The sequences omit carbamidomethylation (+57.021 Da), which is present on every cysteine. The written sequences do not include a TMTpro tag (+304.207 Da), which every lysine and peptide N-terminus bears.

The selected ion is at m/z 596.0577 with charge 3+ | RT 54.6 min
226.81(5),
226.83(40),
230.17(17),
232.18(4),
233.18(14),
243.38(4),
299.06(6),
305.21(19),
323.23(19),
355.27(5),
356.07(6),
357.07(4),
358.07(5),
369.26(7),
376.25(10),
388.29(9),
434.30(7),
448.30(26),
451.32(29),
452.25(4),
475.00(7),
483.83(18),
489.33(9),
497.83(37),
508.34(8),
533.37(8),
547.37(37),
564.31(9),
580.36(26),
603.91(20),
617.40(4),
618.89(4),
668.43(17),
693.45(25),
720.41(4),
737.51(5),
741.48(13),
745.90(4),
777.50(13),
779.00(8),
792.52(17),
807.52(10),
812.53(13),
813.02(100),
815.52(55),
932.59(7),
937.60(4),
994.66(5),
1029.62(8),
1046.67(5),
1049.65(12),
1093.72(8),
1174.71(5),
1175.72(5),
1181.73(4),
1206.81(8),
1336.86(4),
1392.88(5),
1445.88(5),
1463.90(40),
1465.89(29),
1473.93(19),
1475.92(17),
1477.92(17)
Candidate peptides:
- KGTVVIEK - 99%
Mods: only the fixed ones
Molecular formula: C63[13C]21H147N13[15N]6O21
Explained intensity: 32%
Bond coverage: 6 of 7
Protein match: AtoB protein (atoB, Q6MQQ6)
Position in protein: 209-216
Observed mass: 1785.151 Da
Peak annotations: 451.32 (y1), 580.36 (y2), 693.45 (y3), 792.52 (y4), 1049.65 (y7), 737.51 (b1), 369.26 (b1++), 448.30 (b3++), 994.66 (b4), 497.83 (b4++), 1093.72 (b5), 547.37 (b5++), 1206.81 (b6), 603.91 (b6++), 668.43 (b7++), 305.21 (whole tag)

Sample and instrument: The sample was sourced from Bdellovibrio bacteriovorus HD100. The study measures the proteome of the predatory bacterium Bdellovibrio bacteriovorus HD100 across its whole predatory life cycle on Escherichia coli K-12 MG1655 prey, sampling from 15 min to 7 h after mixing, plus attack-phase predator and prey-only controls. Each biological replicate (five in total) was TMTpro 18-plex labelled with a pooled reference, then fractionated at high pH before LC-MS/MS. Recorded for this sample: strain: HD100 and K-12 MG1655; material: cell pellet; genotype: wild type; medium: Ca/HEPES buffer. Proteolysis: trypsin. MS/MS acquired on Orbitrap Fusion Lumos.